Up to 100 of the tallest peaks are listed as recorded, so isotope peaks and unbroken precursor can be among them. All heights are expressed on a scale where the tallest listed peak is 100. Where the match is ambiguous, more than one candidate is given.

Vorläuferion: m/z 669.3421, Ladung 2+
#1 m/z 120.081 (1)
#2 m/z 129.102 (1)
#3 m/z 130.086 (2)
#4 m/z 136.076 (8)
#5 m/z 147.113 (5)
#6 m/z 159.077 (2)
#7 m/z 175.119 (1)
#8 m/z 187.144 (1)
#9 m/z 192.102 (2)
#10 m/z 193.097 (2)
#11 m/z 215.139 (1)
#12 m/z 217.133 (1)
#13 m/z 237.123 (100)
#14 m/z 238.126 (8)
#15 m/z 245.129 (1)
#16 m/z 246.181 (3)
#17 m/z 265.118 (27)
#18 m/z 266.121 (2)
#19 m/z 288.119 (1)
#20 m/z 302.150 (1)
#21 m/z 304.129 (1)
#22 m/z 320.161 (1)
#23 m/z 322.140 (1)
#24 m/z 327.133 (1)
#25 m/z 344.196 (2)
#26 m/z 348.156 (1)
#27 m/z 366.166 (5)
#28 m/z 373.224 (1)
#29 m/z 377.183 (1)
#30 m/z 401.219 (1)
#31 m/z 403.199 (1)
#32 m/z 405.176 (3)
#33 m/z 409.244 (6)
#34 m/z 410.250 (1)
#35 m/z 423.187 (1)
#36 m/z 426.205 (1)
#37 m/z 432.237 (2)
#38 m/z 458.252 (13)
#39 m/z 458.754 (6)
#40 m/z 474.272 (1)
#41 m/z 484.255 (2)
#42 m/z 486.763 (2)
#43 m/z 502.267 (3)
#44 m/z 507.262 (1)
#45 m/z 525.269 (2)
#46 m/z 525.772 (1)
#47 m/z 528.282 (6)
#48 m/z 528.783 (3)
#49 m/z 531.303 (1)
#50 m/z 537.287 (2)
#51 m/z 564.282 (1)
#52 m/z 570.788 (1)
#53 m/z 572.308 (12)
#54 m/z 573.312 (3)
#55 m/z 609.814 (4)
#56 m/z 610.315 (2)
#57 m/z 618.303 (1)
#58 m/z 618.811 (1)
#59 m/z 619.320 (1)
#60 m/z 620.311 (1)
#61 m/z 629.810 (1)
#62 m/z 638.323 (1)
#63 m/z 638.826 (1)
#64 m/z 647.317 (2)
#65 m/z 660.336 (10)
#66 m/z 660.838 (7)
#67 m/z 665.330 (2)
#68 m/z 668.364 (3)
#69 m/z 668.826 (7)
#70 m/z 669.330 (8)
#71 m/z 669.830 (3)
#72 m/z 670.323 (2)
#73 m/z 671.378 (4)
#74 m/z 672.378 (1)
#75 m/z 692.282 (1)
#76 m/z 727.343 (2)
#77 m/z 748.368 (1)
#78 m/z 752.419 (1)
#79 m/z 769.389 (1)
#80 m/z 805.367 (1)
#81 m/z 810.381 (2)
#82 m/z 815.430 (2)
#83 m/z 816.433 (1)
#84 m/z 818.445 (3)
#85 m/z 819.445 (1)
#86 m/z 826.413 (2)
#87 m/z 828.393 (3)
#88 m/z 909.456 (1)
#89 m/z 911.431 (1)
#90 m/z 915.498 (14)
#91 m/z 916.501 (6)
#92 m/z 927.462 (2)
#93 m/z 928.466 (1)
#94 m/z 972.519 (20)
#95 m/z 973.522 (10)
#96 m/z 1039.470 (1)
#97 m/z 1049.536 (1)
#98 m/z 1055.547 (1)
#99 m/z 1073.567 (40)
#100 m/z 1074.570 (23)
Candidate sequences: {"TYTGPFVYYVK": "99%"}
Formula: C67H92N12O17
Theoretical neutral mass: 1336.6703 Da
Precursor mass error: -0.5 ppm
Intensity explained: 84%
Neutral mass: 1336.670 Da
Order not fixed by the main ion series: T1-Y2
Peak annotations: immonium F 120.081, y1-H2O 129.102, y1-NH3 130.086, immonium Y 136.076, y1 147.113, int(TG) 159.077, int(PF-CO) 217.133, a2 237.123, a2 13C 238.126, int(PF) 245.129, y2 246.181, b2 265.118, b2 13C 266.121, int(GPF) 302.150, int(YTG-H2O) 304.129, int(YTG) 322.140, int(YY) 327.133, int(PFV) 344.196, b3-H2O 348.156, b3 366.166, int(GPFV) 401.219, int(TGPF) 403.199, b4-H2O 405.176, y3 409.244, y3 13C 410.250, b4 423.187, int(VYY) 426.205, y7 2+ 458.252, y7 2+ 13C 458.754, y8 2+ 486.763, int(PFVY) 507.262, int(VYYV) 525.269, y9-H2O 2+ 528.282, y9-H2O 2+ 13C 528.783, y9 2+ 537.287, y4 572.308, y4 13C 573.312, y10-H2O 2+ 609.814, y10-H2O 2+ 13C 610.315, precursor-H2O 2+ 660.336, precursor-H2O 2+ 13C 660.838, int(PFVYY) 670.323, y5 671.378, y5 13C 672.378, b7-H2O 748.368, int(PFVYYV) 769.389, y6 818.445, y6 13C 819.445, b8-H2O 911.431, y7 915.498, y7 13C 916.501, y8 972.519, y8 13C 973.522, y9-H2O 1055.547, y9 1073.567, y9 13C 1074.570

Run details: Sample conditions: run type: standard. Method used for fragmentation: HCD. Material: synthetic peptides.